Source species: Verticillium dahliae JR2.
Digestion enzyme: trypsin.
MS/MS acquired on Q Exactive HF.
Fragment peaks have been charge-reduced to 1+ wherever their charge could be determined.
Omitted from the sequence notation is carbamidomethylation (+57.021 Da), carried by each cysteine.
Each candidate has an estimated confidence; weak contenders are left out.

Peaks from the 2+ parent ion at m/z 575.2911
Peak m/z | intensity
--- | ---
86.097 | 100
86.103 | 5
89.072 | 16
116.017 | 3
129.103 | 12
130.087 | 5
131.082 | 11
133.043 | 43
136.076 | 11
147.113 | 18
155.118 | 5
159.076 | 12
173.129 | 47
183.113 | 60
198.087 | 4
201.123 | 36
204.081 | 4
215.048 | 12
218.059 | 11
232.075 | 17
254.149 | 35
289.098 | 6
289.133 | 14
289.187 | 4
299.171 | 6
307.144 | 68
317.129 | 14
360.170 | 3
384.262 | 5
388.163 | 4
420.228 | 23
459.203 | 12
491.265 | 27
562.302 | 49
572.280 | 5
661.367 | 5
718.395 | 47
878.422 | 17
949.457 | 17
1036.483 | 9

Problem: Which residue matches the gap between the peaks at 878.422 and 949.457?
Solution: The two peaks differ by 71.035; this matches alanine (A), residue mass 71.037.

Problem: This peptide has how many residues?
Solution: Number of residues: 11.

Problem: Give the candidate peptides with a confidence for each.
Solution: LSACGVAAICK
Reliability: confident, 99%

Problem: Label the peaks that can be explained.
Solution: immonium L/I = 86.097 | y1-H2O+ = 129.103 | y1-NH3+ = 130.087 | int(SA-CO) = 131.082 | immonium C(cam) = 133.043 | y1+ = 147.113 | int(SA) = 159.076 | a2+ = 173.129 | b2-H2O+ = 183.113 | b2+ = 201.123 | int(AC-CO) = 204.081 | int(CG) = 218.059 | int(AC) = 232.075 | b3-H2O+ = 254.149 | int(ACG) = 289.098 | y2-H2O+ = 289.133 | int(GVAA) = 299.171 | y2+ = 307.144 | int(CGV) = 317.129 | int(ACGV) = 388.163 | y3+ = 420.228 | y4+ = 491.265 | y5+ = 562.302 | y6+ = 661.367 | y7+ = 718.395 | y8+ = 878.422 | y9+ = 949.457 | y10+ = 1036.483

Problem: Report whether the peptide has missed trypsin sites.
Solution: Missed cleavages: none.

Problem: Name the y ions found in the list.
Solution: y1, y2, y3, y4, y5, y6, y7, y8, y9 and y10.